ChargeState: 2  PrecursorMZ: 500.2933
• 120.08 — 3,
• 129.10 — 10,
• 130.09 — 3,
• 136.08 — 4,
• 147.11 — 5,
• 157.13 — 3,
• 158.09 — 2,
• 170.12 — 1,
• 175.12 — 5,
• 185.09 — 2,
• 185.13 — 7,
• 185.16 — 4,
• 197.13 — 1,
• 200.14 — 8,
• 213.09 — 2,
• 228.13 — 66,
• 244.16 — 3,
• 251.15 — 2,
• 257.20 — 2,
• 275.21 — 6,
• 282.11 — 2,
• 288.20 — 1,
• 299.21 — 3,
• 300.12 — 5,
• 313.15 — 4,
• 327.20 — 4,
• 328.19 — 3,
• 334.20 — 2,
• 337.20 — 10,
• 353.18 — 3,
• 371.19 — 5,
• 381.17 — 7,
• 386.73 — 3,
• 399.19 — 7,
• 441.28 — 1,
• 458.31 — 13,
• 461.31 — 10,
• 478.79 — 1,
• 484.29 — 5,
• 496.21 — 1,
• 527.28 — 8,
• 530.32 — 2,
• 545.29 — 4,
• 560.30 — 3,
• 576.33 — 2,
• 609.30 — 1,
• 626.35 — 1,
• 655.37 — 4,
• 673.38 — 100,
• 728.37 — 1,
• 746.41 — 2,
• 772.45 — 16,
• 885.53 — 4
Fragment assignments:
147.11: y1 +K
275.21: y2 +K
461.31: y4 +SV
576.33: y5 +D
673.38: y6 +P
337.20: y6++
772.45: y7 +V
386.73: y7++
885.53: y8 +L
228.13: b2 +[Carbamyl]-AL
327.20: b3 +V
129.10: y1-H2O
130.09: y1-NH3
257.20: y2-H2O
655.37: y6-H2O
200.14: a2
299.21: a3
185.09: internal PD-CO
197.13: internal VP
213.09: internal PD
282.11: internal PDS-H2O
300.12: internal PDS
399.19: internal VPDS
527.28: internal PDSVK
Proposed sequence: [Carbamyl]-ALVPDSVKK
Confidence: 0.99
Bonds covered: 7 of 8
Source protein: Transcription and mRNA export factor ENY2 (ENY2, Q9NPA8)
Measured neutral mass: 998.572 Da
Stretches of unproven order: S6-V7

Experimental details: The sample was prepared from Homo sapiens. Recorded for this sample: run type: fraction series; strain: HEK293; material: cells; dose: 1 mg peptide; fraction: 04. Digestion was done with trypsin. Note that fragmentation was by HCD.